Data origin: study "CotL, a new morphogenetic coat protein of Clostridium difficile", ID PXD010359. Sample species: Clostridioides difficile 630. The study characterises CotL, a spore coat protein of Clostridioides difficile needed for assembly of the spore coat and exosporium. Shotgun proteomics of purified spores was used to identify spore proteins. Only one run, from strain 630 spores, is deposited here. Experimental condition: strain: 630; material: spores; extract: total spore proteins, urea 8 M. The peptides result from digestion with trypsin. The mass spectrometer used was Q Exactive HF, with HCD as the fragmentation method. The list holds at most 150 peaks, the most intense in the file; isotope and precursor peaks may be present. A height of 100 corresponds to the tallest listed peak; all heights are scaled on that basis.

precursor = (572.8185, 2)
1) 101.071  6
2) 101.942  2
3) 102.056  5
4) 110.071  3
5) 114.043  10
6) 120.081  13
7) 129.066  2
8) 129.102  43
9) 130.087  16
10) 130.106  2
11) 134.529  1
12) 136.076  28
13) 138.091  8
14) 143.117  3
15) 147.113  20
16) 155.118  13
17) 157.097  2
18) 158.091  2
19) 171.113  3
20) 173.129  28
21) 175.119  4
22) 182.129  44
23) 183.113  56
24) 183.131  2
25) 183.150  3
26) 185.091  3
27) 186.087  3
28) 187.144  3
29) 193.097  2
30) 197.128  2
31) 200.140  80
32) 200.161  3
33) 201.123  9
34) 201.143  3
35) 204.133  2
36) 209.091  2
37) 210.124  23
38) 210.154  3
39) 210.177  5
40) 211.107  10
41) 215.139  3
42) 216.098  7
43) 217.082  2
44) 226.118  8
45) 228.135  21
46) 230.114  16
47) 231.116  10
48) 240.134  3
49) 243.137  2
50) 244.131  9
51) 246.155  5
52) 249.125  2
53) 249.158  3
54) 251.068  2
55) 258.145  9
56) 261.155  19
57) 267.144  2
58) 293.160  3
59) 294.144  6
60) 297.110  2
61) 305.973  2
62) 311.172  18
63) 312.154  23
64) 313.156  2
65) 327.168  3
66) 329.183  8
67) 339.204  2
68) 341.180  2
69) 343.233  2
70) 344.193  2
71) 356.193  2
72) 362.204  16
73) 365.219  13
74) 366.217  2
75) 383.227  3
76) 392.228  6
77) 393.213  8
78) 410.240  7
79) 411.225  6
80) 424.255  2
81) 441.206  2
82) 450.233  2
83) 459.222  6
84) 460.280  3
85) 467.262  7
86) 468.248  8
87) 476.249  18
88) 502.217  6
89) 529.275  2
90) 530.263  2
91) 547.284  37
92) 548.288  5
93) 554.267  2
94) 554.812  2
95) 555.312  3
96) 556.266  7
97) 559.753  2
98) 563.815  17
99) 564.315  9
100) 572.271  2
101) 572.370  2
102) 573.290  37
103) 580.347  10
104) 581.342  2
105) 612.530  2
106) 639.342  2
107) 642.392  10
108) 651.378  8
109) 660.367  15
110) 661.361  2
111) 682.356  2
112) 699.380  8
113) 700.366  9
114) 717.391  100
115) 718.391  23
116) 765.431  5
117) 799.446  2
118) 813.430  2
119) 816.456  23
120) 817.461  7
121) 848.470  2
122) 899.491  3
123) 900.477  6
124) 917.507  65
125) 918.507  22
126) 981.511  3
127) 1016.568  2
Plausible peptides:
1) QVTVGLANTNK | high
Modifications: none | Elemental formula: C48H85N15O17 | Precursor error: -2.0 ppm | From protein: serine-type D-Ala-D-Ala carboxypeptidase (dacF, Q18BF4) | Taxon: Clostridioides difficile | Residues whose order the peaks leave open: none
Annotation: 717.391 y7 | 200.140 a2 | 917.507 y9 | 183.113 int VT-H2O | 129.102 y1-H2O | 547.284 y5 | 173.129 int VT-CO | 312.154 b3-NH3 | 816.456 y8 | 210.124 b2-H2O | 718.391 y7 M+1 | 918.507 y9 M+1 | 228.135 b2 | 147.113 y1 | 261.155 y2 | 311.172 b3-H2O | 476.249 y4 | 563.815 parent-H2O²⁺ | 362.204 y3 | 130.087 y1-NH3 | 660.367 y6 | 580.347 b6-H2O | 211.107 b2-NH3 | 258.145 int TVG | 201.123 int VT | 700.366 y7-NH3 | 244.131 y2-NH3 | 564.315 parent-H2O²⁺ M+1 | 651.378 b7-H2O | 468.248 b5-NH3 | 699.380 y7-H2O | 329.183 b3 | 216.098 int NT | 467.262 b5-H2O | 817.461 y8 M+1 | 410.240 b4-H2O | 411.225 b4-NH3 | 101.071 a1 | 900.477 y9-NH3 | 459.222 y4-NH3 | 548.288 y5 M+1 | 765.431 b8-H2O | 143.117 int GL-CO | 201.143 a2 M+1 | 899.491 y9-H2O | 240.134 int TVG-H2O | 171.113 int GL | 186.087 int AN | 356.193 int GLAN | 130.106 y1-H2O M+1 | 1016.568 y10 | 157.097 int VG | 344.193 y3-H2O | 529.275 y5-H2O | 530.263 y5-NH3 | 313.156 b3-NH3 M+1